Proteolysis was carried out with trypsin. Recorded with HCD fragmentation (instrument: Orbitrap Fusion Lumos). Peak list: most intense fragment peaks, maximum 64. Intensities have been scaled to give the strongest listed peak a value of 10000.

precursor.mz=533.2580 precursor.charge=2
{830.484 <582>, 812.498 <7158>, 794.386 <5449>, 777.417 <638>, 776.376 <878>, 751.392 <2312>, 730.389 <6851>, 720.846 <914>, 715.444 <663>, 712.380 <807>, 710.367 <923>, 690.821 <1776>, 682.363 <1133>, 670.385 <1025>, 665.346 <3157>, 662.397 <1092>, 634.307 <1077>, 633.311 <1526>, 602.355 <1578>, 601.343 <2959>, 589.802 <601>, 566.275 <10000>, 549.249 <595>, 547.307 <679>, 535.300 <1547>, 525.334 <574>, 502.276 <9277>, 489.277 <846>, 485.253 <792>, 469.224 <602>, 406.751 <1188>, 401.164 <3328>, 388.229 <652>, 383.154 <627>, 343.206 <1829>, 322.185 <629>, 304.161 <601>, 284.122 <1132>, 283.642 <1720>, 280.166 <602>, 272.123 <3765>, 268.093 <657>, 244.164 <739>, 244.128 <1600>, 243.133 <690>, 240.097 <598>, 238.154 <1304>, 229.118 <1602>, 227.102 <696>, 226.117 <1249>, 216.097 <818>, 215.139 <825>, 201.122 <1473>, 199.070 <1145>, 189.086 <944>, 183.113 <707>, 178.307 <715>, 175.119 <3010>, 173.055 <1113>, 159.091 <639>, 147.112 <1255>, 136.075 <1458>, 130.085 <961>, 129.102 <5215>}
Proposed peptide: DGVEVPFM(+15.99)R (confidence 0.99)
Mods: oxidation on M8 | Formula: C46H72N12O15S | Calculated mass: 1064.4961 Da | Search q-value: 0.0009 | Neutral mass: 1064.501 Da | Stretches of unproven order: D1-G2, F7-M8
Ion assignments: 175.119 y1 | 469.224 y3 | 566.275 y4 | 283.642 y4^2+ | 665.346 y5 | 794.386 y6 | 173.055 b2 | 272.123 b3 | 401.164 b4 | 502.276 y4-64 | 549.249 y4-17 | 601.343 y5-64 | 730.389 y6-64 | 776.376 y6-18 | 383.154 b4-18 | 244.128 a3